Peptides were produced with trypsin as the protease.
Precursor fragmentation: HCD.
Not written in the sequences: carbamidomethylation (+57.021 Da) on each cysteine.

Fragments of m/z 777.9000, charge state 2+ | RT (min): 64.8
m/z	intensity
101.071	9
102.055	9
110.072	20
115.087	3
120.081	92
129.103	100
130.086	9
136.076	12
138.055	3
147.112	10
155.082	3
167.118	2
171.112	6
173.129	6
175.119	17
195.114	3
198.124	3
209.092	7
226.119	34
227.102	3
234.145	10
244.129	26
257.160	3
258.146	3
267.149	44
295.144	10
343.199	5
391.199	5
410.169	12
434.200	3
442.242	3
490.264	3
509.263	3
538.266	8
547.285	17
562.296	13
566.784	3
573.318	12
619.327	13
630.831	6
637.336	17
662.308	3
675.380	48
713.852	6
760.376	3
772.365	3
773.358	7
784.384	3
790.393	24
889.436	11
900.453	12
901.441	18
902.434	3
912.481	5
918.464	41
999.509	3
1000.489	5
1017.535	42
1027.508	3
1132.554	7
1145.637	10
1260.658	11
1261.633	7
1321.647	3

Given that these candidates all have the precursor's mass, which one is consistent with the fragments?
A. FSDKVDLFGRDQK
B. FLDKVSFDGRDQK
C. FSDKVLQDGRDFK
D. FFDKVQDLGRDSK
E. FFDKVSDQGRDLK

Candidate D.

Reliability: 0.99
Interpreted peaks:
- imm Q, 101.07
- imm F, 120.08
- y1-18, 129.10
- y1-17, 130.09
- y1, 147.11
- LG internal, 171.11
- y2, 234.15
- DK internal, 244.13
- a2, 267.15
- b2, 295.14
- DKV internal, 343.20
- FDK internal, 391.20
- b3, 410.17
- DLGR internal, 442.24
- FDKV internal, 490.26
- y9^2, 509.26
- b4, 538.27
- y5, 562.30
- y10^2, 573.32
- b5-18, 619.33
- y11^2, 630.83
- b5, 637.34
- y6, 675.38
- y7, 790.39
- y8-18, 900.45
- y8-17, 901.44
- y8, 918.46
- y9-18, 999.51
- y9-17, 1000.49
- y9, 1017.54
- y10, 1145.64
- y11, 1260.66
- b11, 1321.65